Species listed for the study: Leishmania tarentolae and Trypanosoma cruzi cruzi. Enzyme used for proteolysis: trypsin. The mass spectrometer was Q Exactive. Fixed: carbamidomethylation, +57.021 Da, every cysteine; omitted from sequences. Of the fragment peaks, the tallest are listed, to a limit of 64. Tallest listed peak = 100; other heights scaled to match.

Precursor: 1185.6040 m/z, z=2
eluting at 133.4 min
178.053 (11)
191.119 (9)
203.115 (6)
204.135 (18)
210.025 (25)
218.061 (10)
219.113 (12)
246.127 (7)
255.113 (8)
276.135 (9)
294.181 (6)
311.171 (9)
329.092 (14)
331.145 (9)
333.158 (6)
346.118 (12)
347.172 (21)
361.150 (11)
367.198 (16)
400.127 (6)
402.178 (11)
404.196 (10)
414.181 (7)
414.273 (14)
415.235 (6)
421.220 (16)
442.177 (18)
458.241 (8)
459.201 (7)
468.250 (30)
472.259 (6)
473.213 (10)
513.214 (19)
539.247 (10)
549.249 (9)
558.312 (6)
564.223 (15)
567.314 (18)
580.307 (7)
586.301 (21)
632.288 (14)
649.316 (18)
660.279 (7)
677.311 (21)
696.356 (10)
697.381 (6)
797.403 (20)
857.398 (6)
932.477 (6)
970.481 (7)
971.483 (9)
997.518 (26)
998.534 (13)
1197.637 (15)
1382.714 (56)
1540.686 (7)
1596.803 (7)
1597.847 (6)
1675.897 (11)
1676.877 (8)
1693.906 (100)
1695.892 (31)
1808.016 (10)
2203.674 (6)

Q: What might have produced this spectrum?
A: AFQGCLPTIGQTVSLTEVTYGK
Certainty: 0.99

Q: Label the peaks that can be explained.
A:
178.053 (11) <?>
191.119 (9) <a2>
203.115 (6) <?>
204.135 (18) <y2>
210.025 (25) <?>
218.061 (10) <GC internal>
219.113 (12) <b2>
246.127 (7) <?>
255.113 (8) <?>
276.135 (9) <FQ internal>
294.181 (6) <?>
311.171 (9) <?>
329.092 (14) <?>
331.145 (9) <GCL internal>
333.158 (6) <FQG internal>
346.118 (12) <QGC internal>
347.172 (21) <b3>
361.150 (11) <?>
367.198 (16) <y3>
400.127 (6) <?>
402.178 (11) <?>
404.196 (10) <b4>
414.181 (7) <?>
414.273 (14) <?>
415.235 (6) <?>
421.220 (16) <?>
442.177 (18) <?>
458.241 (8) <?>
459.201 (7) <QGCL internal>
468.250 (30) <y4>
472.259 (6) <?>
473.213 (10) <?>
513.214 (19) <?>
539.247 (10) <?>
549.249 (9) <?>
558.312 (6) <?>
564.223 (15) <b5>
567.314 (18) <y5>
580.307 (7) <?>
586.301 (21) <?>
632.288 (14) <?>
649.316 (18) <a6>
660.279 (7) <b6-NH3>
677.311 (21) <b6>
696.356 (10) <y6>
697.381 (6) <?>
797.403 (20) <y7>
857.398 (6) <b8-H2O>
932.477 (6) <?>
970.481 (7) <b9-H2O>
971.483 (9) <b9-H2O isotope>
997.518 (26) <y9>
998.534 (13) <?>
1197.637 (15) <y11>
1382.714 (56) <y13>
1540.686 (7) <?>
1596.803 (7) <?>
1597.847 (6) <?>
1675.897 (11) <y16-H2O>
1676.877 (8) <y16-NH3>
1693.906 (100) <y16>
1695.892 (31) <?>
1808.016 (10) <?>
2203.674 (6) <?>

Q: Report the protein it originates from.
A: Ribosomal protein L2, putative (LtaPh_0802700, A0A640KEJ0, Leishmania tarentolae), residues 247 to 268.

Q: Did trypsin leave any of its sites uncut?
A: Missed sites: 0.

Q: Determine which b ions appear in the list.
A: b2, b3, b4, b5 and b6.

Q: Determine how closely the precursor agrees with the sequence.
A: Calculated m/z: 1185.6041; error: -0.1 ppm.